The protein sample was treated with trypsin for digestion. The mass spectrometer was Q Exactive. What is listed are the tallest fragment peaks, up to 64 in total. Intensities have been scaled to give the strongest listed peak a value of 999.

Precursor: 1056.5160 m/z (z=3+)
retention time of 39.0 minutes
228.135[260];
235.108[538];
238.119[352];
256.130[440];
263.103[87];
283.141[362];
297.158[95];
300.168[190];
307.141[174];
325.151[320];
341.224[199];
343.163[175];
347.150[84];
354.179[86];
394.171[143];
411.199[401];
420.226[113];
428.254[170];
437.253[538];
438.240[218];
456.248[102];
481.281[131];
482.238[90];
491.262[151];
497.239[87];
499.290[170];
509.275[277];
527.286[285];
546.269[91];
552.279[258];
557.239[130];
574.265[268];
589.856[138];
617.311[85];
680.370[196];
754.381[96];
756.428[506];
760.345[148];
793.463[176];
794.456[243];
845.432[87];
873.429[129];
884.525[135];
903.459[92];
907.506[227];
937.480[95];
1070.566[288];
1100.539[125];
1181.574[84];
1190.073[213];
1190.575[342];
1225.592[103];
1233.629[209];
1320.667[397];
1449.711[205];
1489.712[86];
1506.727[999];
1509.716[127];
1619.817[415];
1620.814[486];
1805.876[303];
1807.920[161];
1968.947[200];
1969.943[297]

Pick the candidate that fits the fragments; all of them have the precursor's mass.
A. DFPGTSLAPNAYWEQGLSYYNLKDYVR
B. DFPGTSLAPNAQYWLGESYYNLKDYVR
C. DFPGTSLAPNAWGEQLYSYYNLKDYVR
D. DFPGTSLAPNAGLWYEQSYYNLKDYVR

Chosen: B (DFPGTSLAPNAQYWLGESYYNLKDYVR).

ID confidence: 99%
Identified fragments: 1506.727 y12, 235.108 a2, 437.253 y3, 1620.814 y13 M+1, 256.130 int(PGT), 1619.817 y13, 411.199 int(PNAQ), 1320.667 y10, 283.141 int(APN), 238.119 int(PGT-H2O), 1190.575 y19++ M+1, 1805.876 y14, 1969.943 y15 M+1, 1070.566 y8, 527.286 int(PGTSLA), 574.265 int(PNAQY), 228.135 int(NL), 552.279 y4, 907.506 y7, 1190.073 y19++, 1233.629 y9, 1449.711 y11, 1968.947 y15, 680.370 y5, 793.463 y6, 343.163 int(PGTS), 760.345 int(PNAQYW), 420.226 y3-NH3, 1225.592 y20++, 456.248 int(PGTSL), 903.459 y14++, 263.103 b2, 354.179 int(APNA), 1489.712 y12-NH3, 617.311 y9++, 1181.574 b12-H2O